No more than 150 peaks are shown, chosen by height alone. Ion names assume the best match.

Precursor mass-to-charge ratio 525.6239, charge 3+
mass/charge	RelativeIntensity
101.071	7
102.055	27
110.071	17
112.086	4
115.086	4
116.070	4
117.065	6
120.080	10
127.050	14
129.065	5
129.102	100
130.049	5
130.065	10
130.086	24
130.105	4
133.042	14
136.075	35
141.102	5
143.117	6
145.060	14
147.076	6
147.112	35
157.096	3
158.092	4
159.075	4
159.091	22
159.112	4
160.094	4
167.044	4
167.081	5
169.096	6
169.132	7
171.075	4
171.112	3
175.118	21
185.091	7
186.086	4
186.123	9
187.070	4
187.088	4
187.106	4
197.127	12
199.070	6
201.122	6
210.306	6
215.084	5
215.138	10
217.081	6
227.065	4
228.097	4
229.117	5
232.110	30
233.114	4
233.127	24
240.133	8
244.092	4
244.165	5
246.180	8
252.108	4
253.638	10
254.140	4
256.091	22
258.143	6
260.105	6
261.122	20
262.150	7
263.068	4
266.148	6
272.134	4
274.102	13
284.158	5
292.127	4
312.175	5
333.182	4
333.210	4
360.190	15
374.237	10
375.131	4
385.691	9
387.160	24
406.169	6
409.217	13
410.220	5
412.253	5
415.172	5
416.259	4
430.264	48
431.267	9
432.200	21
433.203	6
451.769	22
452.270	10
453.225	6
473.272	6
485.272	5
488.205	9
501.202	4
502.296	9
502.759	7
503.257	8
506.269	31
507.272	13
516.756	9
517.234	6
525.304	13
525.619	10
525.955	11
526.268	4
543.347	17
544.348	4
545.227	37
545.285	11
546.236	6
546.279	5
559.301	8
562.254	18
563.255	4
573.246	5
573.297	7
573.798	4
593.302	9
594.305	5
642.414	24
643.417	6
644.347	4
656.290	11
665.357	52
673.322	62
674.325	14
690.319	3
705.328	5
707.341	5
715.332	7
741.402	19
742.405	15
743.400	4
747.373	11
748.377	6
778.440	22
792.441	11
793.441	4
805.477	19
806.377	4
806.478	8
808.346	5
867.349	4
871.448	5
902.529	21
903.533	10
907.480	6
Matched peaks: 112.086 [immonium R-NH3], 129.102 [y1-H2O], 130.086 [y1-NH3], 136.075 [immonium Y], 147.112 [y1], 246.180 [y2], 256.091 [internal-DTG-H2O], 266.148 [internal-PSV-H2O], 272.134 [b2], 274.102 [internal-DTG], 284.158 [internal-PSV], 333.210 [y3], 360.190 [internal-PYV], 385.691 [b7 2+], 387.160 [b3], 412.253 [y4-H2O], 430.264 [y4], 431.267 [y4 iso1], 451.769 [y8 2+], 452.270 [y8 2+ iso1], 473.272 [internal-PYVL], 488.205 [b4], 516.756 [b9 2+], 517.234 [a5], 525.619 [parent 3+], 525.955 [parent 3+ iso1], 543.347 [y5], 544.348 [y5 iso1], 545.227 [b5], 546.236 [b5 iso1], 573.297 [b10 2+], 573.798 [b10 2+ iso1], 642.414 [y6], 643.417 [y6 iso1], 656.290 [b6-NH3], 673.322 [b6], 674.325 [b6 iso1], 805.477 [y7], 806.478 [y7 iso1], 902.529 [y8], 903.533 [y8 iso1]
Top candidate: RDDTGKPYVLPSVK
Certainty: near certain
Chemical formula: C70H115N19O22 | Precursor error: +2.2 ppm | Explained intensity: 43% | Cleavages seen: 12 of 13 | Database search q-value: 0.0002 | Protein match: Aspartate aminotransferase, mitochondrial (LOC116288528, A0A6P8H6T5) | Protein positions: 64-77 | Precursor neutral mass: 1573.850 Da | Peptide ends: one end was not made by the enzyme | Residues the ladder does not order: R1-D2

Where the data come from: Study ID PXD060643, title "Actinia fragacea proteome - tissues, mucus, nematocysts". The material is from Actinia fragacea. The sample: extract: SDT buffer protein extract, trypsin digest. The digest was prepared with trypsin. Tandem mass spectra were obtained on Q Exactive HF.